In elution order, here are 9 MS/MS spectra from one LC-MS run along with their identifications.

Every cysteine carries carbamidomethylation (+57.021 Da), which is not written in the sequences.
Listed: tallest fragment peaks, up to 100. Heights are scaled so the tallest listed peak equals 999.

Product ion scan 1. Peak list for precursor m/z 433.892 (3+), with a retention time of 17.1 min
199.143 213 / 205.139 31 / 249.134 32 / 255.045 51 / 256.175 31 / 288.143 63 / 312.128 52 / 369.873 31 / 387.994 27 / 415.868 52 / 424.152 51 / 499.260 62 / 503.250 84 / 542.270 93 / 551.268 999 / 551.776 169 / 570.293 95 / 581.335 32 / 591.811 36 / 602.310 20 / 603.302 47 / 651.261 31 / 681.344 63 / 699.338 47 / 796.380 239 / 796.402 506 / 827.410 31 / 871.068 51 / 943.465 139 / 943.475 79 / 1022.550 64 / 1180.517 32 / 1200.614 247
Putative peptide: VVGTFPEASHQK, 0.99
Mods: none
Identified fragments: 199.143 b2, 499.260 y4, 542.270 y10-H2O^2+, 551.268 y10^2+, 551.776 y10^2+ M+1, 570.293 y5, 591.811 y11-H2O^2+, 681.344 y6-H2O, 699.338 y6, 796.402 y7, 943.465 y8, 1200.614 y11

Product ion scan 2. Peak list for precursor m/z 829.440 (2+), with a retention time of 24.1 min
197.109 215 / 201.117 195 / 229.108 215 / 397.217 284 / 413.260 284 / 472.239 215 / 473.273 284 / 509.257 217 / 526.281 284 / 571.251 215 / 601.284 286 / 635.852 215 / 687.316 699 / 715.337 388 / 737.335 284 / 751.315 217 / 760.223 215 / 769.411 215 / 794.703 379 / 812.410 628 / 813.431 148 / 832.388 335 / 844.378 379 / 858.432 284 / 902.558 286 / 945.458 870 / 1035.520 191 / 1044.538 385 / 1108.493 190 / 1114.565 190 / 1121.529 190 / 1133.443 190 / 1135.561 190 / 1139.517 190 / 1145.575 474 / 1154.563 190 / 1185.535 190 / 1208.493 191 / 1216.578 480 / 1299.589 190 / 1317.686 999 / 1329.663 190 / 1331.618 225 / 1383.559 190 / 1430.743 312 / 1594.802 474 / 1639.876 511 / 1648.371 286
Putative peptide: VQLTATVTENQLGQR, 0.90
Mods: none
Protein match: Pseudouridine synthase (rluD, A0A919LZ98)
Position in protein: 5-19
Identified fragments: 473.273 y4, 945.458 y8, 1044.538 y9, 1145.575 y10, 1216.578 y11, 1317.686 y12, 1430.743 y13

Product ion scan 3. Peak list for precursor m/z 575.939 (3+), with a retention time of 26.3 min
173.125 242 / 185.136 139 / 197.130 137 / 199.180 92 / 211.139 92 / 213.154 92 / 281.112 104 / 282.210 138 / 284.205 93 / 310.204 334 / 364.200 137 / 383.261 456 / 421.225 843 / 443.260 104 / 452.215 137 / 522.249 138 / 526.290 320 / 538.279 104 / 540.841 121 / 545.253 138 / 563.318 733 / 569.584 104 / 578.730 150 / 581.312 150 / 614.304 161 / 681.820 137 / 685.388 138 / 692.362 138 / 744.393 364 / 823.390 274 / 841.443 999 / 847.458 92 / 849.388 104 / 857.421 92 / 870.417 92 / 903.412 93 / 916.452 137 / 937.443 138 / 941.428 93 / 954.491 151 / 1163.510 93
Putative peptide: SLYPQAENMEPGVYK, 0.90
Mods: none
Identified fragments: 173.125 a2, 563.318 y5, 681.820 y12^2+, 692.362 y6, 823.390 y7, 903.412 b8, 937.443 y8, 1163.510 b10

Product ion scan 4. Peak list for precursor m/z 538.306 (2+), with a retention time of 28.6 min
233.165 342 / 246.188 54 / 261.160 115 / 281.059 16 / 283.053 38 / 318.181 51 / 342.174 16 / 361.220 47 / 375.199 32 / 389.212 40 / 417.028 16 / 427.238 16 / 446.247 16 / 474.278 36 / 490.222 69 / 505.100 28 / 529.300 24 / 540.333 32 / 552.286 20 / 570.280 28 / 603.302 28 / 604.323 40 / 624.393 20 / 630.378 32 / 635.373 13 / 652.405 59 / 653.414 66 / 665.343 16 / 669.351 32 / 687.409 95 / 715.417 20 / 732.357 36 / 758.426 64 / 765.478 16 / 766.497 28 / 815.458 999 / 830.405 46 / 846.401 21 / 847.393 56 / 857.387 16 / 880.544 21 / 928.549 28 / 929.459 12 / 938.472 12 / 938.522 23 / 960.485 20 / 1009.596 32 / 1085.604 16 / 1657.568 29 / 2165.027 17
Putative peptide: FIGAGGVLDVK, 0.99
Mods: none
Identified fragments: 233.165 a2, 246.188 y2, 261.160 b2, 318.181 b3, 361.220 y3, 389.212 b4, 446.247 b5, 474.278 y4, 529.300 prec-H2O^2+, 630.378 y6, 687.409 y7, 715.417 b8, 758.426 y8, 815.458 y9, 928.549 y10

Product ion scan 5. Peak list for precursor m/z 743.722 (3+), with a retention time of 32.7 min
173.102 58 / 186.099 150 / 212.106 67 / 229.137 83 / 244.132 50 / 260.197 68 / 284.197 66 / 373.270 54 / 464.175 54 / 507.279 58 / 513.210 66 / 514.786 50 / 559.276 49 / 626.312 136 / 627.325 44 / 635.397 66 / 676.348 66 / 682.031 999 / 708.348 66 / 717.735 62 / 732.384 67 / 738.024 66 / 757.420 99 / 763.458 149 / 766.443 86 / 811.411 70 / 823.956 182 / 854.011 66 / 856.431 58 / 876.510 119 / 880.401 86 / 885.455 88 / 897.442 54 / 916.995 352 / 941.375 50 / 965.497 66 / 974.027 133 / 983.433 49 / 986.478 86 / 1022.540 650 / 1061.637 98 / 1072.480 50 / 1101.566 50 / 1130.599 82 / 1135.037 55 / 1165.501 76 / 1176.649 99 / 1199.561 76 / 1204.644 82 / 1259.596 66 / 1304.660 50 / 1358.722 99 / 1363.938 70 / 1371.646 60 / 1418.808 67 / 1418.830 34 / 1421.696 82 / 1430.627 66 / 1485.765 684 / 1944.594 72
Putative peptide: ANPNWDLNKDGQIQYVLLK, 0.99
Mods: none
Identified fragments: 260.197 y2, 373.270 y3, 513.210 internal PNWD, 635.397 y5, 682.031 y17^3+, 738.024 prec-NH3^3+, 757.420 y13-H2O^2+, 763.458 y6, 766.443 y13^2+, 823.956 y14^2+, 916.995 y15^2+, 965.497 y16-NH3^2+, 974.027 y16^2+, 1022.540 y17^2+, 1061.637 y9, 1176.649 y10, 1418.808 y12

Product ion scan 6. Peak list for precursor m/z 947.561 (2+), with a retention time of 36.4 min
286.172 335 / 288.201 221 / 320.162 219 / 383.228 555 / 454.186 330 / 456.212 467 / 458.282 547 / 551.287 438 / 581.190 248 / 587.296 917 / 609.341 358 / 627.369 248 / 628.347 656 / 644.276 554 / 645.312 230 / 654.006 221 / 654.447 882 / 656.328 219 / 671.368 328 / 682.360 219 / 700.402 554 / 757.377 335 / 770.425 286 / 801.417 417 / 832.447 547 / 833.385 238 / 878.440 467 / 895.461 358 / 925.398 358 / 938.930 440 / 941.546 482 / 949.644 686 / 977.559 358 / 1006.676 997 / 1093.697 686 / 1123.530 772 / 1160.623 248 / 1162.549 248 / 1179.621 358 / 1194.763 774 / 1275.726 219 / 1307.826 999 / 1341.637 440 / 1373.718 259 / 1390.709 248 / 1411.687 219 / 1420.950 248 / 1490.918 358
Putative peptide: TTAEAILTSGPVVPVIVVK, 0.90
Mods: none
Identified fragments: 456.212 b5-H2O, 587.296 b6, 654.447 y6, 682.360 b7-H2O, 700.402 b7, 801.417 b8, 949.644 y9, 1006.676 y10, 1093.697 y11, 1194.763 y12, 1307.826 y13, 1420.950 y14

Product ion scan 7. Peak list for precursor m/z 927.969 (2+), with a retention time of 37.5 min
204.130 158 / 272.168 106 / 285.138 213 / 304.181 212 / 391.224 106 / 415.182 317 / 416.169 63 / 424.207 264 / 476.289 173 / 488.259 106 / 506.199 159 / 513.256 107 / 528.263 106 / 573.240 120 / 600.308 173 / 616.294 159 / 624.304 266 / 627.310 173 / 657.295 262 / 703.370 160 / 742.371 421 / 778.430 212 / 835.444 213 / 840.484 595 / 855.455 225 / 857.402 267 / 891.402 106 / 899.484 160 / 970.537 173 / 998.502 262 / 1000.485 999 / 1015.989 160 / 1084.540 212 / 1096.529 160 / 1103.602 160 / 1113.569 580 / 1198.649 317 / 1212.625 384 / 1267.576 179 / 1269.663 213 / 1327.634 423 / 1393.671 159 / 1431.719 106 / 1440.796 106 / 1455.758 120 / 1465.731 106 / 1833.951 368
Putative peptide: LWDIDVICPQNGLVGR, 0.90
Mods: only the fixed ones
Identified fragments: 272.168 a2, 415.182 b3, 528.263 b4, 742.371 b6, 778.430 y14^2+, 840.484 y8, 855.455 b7, 1000.485 y9, 1096.529 y10-NH3, 1113.569 y10, 1212.625 y11, 1327.634 y12, 1393.671 b12-H2O, 1440.796 y13

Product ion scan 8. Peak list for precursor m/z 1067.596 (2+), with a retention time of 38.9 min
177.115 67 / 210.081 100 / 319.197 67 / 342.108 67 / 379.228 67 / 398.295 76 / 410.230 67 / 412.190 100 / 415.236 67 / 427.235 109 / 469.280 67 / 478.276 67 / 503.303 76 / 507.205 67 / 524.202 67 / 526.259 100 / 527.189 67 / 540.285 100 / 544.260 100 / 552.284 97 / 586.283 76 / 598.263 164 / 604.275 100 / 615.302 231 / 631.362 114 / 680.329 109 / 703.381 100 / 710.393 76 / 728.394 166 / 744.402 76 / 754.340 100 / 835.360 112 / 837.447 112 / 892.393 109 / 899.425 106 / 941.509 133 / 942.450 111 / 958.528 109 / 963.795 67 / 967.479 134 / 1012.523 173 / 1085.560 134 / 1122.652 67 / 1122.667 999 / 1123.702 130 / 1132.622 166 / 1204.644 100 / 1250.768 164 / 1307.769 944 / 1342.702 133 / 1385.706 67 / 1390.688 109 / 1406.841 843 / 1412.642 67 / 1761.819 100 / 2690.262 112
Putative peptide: GMLGANAIVGGAPPLAIGAALTAK, 0.90
Mods: none
Protein match: ABC transporter substrate-binding protein (acoA, Q48429)
Position in protein: 107-130
Identified fragments: 319.197 y3, 412.190 b5-H2O, 503.303 y5, 526.259 b6-H2O, 544.260 b6, 598.263 b7-NH3, 615.302 b7, 631.362 y7, 710.393 b8-H2O, 728.394 b8, 941.509 b11, 1012.523 b12, 1122.667 y12, 1250.768 y14, 1307.769 y15, 1406.841 y16

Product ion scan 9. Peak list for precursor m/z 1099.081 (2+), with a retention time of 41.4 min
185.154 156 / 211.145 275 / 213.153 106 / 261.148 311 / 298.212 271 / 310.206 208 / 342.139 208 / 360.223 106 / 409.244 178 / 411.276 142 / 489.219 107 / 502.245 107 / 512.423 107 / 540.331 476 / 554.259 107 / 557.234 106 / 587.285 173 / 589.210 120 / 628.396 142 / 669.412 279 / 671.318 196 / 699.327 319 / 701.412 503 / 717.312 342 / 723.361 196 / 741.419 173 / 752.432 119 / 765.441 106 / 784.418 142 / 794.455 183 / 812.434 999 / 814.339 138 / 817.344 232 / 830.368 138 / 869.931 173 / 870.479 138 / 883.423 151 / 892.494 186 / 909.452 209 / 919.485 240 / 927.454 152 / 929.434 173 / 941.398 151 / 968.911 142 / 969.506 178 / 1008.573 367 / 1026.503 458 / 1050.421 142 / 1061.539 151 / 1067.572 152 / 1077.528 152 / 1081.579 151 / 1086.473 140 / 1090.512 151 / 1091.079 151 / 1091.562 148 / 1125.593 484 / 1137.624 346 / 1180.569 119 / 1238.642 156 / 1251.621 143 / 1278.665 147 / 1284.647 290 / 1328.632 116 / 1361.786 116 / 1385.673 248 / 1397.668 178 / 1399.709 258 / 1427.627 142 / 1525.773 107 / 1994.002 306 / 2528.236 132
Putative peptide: AILIESGQPVEFDEPLVVIE, 0.99
Mods: none
Identified fragments: 261.148 y2, 298.212 b3, 360.223 y3, 540.331 b5, 669.412 y6, 717.312 internal PVEFDE, 794.455 b8-H2O, 812.434 b8, 892.494 b9-NH3, 1008.573 b10, 1137.624 b11, 1284.647 b12, 1385.673 y12, 1399.709 b13

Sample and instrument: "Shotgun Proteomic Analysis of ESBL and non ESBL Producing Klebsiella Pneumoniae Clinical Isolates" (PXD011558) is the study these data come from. Sample from Klebsiella pneumoniae subsp. pneumoniae KP5-1. The digesting enzyme was trypsin. For these measurements the instrument was TripleTOF 5600.